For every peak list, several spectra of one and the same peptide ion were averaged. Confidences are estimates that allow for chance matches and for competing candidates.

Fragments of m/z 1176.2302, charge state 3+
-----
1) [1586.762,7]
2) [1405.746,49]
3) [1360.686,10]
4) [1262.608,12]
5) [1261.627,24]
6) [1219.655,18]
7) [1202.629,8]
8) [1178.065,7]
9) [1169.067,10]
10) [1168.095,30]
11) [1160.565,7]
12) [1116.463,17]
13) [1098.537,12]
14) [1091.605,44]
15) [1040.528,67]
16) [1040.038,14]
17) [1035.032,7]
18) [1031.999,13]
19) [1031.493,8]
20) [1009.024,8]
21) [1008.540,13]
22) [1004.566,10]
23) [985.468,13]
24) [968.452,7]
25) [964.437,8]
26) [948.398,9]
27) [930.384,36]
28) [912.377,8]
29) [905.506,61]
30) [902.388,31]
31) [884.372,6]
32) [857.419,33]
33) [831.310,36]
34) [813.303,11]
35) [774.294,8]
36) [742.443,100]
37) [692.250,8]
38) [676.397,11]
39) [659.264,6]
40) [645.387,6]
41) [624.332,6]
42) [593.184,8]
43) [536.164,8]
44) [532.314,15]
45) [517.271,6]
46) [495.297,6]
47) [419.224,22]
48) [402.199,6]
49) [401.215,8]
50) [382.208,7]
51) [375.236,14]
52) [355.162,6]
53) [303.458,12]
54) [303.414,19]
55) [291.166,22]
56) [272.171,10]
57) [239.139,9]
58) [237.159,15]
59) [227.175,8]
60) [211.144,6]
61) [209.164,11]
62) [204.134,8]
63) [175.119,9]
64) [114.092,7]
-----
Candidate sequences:
- GVFDDTN[+0.9840]VQN[+0.9840]RTLSDWDGVWQSVYPLLQSGK | fairly high, 90%
Monoisotopic mass: 3525.6688 Da
Intensity explained: 36%
Cleavages seen: 11 of 30
Residues whose order the peaks leave open: G1-V19, G30-K31
Interpreted peaks: 204.134 y2, 291.166 y3, 419.224 y4, 532.314 y5, 645.387 y6, 742.443 y7, 905.506 y8, 1004.566 y9, 1091.605 y10, 1219.655 y11, 1405.746 y12, 401.215 y4-H2O, 402.199 y4-NH3, 1202.629 y11-NH3

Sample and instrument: Species of origin: Escherichia coli. The data were collected using HCD fragmentation.